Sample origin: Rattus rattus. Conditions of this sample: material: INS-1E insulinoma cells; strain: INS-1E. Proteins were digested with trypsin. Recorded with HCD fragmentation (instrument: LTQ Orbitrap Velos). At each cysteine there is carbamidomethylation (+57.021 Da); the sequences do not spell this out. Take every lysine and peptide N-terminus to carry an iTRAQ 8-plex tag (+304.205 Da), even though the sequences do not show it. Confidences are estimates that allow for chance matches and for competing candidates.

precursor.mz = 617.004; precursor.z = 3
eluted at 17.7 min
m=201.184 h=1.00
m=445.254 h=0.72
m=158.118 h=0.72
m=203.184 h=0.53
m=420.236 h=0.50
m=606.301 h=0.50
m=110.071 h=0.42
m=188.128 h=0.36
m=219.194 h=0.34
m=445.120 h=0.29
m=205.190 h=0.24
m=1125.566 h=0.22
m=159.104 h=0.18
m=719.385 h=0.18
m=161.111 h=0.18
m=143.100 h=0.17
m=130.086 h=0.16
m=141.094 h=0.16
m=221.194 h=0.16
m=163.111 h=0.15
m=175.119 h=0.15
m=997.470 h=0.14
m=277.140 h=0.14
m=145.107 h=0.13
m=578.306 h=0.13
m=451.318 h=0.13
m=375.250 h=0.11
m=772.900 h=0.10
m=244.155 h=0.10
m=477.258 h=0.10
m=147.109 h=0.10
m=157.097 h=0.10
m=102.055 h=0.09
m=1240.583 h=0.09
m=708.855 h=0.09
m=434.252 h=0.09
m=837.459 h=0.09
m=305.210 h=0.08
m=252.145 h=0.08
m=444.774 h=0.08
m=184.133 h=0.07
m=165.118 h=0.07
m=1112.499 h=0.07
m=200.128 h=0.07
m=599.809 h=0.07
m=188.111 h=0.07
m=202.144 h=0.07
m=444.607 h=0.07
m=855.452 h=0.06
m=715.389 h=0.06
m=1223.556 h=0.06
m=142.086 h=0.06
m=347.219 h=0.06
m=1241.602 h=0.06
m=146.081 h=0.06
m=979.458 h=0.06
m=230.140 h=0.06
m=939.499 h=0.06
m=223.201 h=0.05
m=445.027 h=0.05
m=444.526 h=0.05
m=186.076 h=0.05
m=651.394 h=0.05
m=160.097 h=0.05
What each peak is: Imm-E (102.055), Imm-H (110.071), intact tag (305.210), b1 (420.236), y1 (451.318), b2 (477.258), a3 (578.306), b8^2 (599.809), b3 (606.301), y3 (651.394), y10^2 (715.389), b4 (719.385), y5 (837.459)
Shortlist:
#1 DGEIHRGEAEK (prob. 0.99)
Chemical formula: C64[13C]14H129N23[15N]2O26 | Intensity explained: 22% | Bonds covered: 7 of 10 | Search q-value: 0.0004 | Protein match: Myelin basic protein (Mbp, A0A8L2QCS8) | Neutral mass: 1847.990 Da